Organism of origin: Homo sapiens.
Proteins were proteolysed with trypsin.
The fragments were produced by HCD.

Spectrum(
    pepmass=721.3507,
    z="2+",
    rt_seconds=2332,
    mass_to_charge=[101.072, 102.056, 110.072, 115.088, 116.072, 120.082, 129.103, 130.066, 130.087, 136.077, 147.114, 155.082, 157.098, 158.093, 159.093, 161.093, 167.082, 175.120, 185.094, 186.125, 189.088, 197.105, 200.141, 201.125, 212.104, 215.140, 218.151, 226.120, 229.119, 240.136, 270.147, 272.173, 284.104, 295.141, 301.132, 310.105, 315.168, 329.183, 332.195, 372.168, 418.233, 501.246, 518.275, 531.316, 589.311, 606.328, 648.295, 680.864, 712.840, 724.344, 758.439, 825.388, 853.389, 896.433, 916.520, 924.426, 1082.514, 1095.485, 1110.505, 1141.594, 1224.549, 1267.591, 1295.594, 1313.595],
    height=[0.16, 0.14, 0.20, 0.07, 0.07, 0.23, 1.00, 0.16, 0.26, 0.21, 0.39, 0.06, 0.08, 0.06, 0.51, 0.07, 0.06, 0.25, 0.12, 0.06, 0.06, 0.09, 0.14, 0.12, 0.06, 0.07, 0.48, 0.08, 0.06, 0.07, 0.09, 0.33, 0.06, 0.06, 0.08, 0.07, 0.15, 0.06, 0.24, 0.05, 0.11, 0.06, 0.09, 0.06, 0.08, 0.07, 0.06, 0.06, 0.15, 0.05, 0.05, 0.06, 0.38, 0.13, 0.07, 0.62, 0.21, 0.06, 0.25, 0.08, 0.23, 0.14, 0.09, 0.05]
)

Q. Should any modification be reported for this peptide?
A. No modification to report.

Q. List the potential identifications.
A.
  GREFSFEAWNAK 99%

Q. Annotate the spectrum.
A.
m/z 102.056: imm. E
m/z 120.082: imm. F
m/z 129.103: y1-H2O
m/z 130.087: y1-NH3
m/z 147.114: y1
m/z 159.093: imm. W
m/z 197.105: b2-NH3
m/z 200.141: y2-H2O
m/z 201.125: y2-NH3
m/z 218.151: y2
m/z 301.132: WN internal
m/z 315.168: y3-NH3
m/z 332.195: y3
m/z 372.168: AWN internal
m/z 501.246: y4-NH3
m/z 518.275: y4
m/z 589.311: y5
m/z 648.295: b11++
m/z 712.840: precursor-NH3++
m/z 724.344: b6
m/z 853.389: b7
m/z 896.433: a8
m/z 924.426: b8
m/z 1082.514: a9
m/z 1110.505: b9
m/z 1224.549: b10
m/z 1267.591: a11
m/z 1295.594: b11

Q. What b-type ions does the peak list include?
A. b6, b7, b8, b9, b10 and b11.

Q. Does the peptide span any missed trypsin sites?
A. 1, located after R2.